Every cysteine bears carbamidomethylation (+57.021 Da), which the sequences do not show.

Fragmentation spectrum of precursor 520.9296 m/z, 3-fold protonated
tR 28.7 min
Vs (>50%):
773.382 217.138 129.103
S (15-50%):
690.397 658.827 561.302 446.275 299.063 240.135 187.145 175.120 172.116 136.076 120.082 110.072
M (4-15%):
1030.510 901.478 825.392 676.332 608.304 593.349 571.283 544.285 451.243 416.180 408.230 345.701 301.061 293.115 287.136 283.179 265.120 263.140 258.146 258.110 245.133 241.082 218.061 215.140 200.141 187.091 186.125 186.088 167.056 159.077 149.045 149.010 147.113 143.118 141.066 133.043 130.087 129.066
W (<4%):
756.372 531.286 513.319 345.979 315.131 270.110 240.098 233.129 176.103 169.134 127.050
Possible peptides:
1. MITGQEKPDN[+0.9840]GTIR	0.99
Molecular formula: C64H109N19O24S; Precursor error: +3.6 ppm; Source protein: Energy-dependent translational throttle protein EttA (oleB, Q1Q5R4); Residues: 373-386; Organism: Kuenenia stuttgartiensis; Precursor neutral mass: 1559.767 Da
Assigned peaks: 175.120 y1 | 446.275 y4 | 561.302 y5 | 676.332 y6 | 773.382 y7 | 901.478 y8 | 451.243 y8²⁺ | 608.304 y11²⁺ | 658.827 y12²⁺ | 245.133 b2 | 186.125 y3-H2O²⁺ | 571.283 y10-NH3²⁺ | 217.138 a2 | 287.136 int TGQ | 315.131 int GQE | 416.180 int TGQE

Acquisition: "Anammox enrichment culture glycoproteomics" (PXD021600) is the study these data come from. The study's record names Candidatus Kuenenia stuttgartensis and Candidatus Brocadia sapporoensis. Sample details: material: enrichment culture biomass. The protease here was trypsin. Acquisition details: instrument Q Exactive, fragmentation HCD.